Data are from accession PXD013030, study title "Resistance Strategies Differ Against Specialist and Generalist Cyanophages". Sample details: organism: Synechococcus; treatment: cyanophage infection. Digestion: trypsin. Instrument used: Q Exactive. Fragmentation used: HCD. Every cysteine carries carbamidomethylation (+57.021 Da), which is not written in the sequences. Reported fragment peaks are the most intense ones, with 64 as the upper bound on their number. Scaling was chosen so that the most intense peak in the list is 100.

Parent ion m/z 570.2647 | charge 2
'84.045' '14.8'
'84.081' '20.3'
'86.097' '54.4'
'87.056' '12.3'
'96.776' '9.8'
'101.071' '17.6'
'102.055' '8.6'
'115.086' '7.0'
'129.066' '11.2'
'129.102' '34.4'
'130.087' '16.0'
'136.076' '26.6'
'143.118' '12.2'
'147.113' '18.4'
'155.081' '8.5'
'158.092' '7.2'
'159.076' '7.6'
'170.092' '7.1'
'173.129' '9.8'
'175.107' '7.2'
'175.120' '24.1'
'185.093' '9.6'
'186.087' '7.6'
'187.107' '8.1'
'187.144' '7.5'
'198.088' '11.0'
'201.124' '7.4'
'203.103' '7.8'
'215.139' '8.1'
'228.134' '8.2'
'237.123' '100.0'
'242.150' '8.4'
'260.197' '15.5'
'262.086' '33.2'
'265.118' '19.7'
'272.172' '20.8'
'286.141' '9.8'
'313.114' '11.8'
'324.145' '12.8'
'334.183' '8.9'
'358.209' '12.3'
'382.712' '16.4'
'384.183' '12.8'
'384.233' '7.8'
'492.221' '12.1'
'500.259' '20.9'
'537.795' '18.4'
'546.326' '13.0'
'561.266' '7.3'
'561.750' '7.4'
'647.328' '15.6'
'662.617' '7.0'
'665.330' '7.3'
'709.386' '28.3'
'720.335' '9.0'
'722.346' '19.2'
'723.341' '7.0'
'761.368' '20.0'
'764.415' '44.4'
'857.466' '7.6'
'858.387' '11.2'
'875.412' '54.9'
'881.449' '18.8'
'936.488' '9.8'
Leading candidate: TYNNFNNPR
ID confidence: very high
Next best: n/a
Elemental formula: C49H70N16O16
Calculated monoisotopic mass: 1138.5156 Da
Share of listed intensity explained: 33%
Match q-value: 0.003
Precursor neutral mass: 1138.515 Da
Ion assignments: {"87.056": "imm N", "136.076": "imm Y", "158.092": "y1-NH3", "175.120": "y1", "237.123": "a2", "265.118": "b2", "272.172": "y2", "500.259": "y4", "561.266": "precursor-H2O²⁺", "561.750": "precursor-NH3²⁺", "647.328": "y5", "761.368": "y6", "858.387": "y7-NH3", "875.412": "y7"}